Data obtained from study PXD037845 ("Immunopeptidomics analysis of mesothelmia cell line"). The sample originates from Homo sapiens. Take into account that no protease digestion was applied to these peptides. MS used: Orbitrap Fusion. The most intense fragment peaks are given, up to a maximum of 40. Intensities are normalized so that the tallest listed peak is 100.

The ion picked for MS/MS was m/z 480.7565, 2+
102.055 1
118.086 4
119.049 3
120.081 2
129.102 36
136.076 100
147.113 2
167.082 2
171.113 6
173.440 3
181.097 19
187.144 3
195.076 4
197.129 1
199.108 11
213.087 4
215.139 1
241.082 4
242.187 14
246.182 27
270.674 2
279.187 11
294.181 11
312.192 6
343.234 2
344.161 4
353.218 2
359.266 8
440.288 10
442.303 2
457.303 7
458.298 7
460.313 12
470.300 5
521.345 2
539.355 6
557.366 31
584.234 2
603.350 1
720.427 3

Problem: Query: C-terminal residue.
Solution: Valine, V.

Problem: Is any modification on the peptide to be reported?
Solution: Yes, list cyclisation to pyroglutamate on the N-terminus.

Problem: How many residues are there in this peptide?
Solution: Residues: 8.

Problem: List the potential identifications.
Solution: (pyro)-QEYPTLKV (99%)

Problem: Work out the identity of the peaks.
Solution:
y1 +V	118.086
y2 +K	246.182
y3 +L	359.266
y4 +T	460.313
y5 +P	557.366
y5^2+	279.187
y6 +Y	720.427
b2 +(pyro)-QE	241.082
y4-H2O	442.303
y5-H2O	539.355
y5-NH3^2+	270.674
b5-H2O	584.234
a2	213.087
internal PT-CO	171.113
internal PT-H2O	181.097
internal TL-CO	187.144
internal TL-H2O	197.129
internal PT	199.108
internal TL	215.139
internal LK	242.187
internal PTL-H2O	294.181
internal PTL	312.192
internal TLK	343.234
internal PTLK	440.288
imm E	102.055
imm Y	136.076

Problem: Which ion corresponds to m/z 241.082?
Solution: The identity of the m/z 241.082 peak is b2: the first 2 residues (QE), charge 1+.

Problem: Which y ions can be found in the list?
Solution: y1, y2, y3, y4, y5 and y6.

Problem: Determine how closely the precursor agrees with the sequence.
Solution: Against the calculated m/z of 480.7555, the error is +2.1 ppm.